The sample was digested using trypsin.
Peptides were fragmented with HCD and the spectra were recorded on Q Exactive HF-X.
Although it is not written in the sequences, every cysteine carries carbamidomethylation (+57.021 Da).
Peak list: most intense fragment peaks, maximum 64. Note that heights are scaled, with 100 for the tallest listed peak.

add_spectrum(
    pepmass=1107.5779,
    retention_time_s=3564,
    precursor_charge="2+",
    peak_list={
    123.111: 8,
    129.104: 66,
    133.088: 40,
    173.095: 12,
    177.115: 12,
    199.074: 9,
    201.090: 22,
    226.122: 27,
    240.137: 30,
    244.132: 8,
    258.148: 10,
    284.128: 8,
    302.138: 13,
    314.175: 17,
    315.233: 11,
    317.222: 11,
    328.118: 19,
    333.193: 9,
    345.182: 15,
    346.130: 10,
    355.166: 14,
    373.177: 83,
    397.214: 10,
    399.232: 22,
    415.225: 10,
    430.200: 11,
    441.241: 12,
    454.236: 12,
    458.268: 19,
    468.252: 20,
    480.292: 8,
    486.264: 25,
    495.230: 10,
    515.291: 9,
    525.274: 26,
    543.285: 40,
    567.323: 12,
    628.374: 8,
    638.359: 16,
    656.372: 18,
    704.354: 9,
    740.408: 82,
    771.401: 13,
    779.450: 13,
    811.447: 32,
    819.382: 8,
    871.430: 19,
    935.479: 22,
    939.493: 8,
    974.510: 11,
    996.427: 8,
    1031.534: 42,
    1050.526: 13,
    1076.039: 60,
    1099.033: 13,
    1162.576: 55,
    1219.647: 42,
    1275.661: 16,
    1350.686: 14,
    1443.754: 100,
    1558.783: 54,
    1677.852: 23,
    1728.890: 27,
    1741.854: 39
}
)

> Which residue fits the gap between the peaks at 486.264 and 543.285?
The separation is 57.021, consistent with glycine (G) at residue mass 57.021.

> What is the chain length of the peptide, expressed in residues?
Length: 21 residues.

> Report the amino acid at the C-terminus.
That is lysine (K).

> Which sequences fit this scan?
ATAEIGIDPAIMGYAPYYAVK [almost certain]

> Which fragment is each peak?
317.222: y3
480.292: y4
740.408: y6
811.447: y7
974.510: y8
1031.534: y9
1162.576: y10
1275.661: y11
1443.754: y13
1558.783: y14
1728.890: y16
173.095: b2
244.132: b3
373.177: b4
486.264: b5
543.285: b6
656.372: b7
771.401: b8
939.493: b10
129.104: y1-H2O
226.122: b3-H2O
355.166: b4-H2O
468.252: b5-H2O
525.274: b6-H2O
638.359: b7-H2O
345.182: a4
458.268: a5
515.291: a6
628.374: a7
201.090: internal-AE
284.128: internal-DPA
302.138: internal-TAE
314.175: internal-AEI
397.214: internal-IDPA
399.232: internal-IGID
415.225: internal-TAEI
495.230: internal-YAPY

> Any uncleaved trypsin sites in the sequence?
Count: 0.

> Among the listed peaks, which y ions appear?
y3, y4, y6, y7, y8, y9, y10, y11, y13, y14 and y16.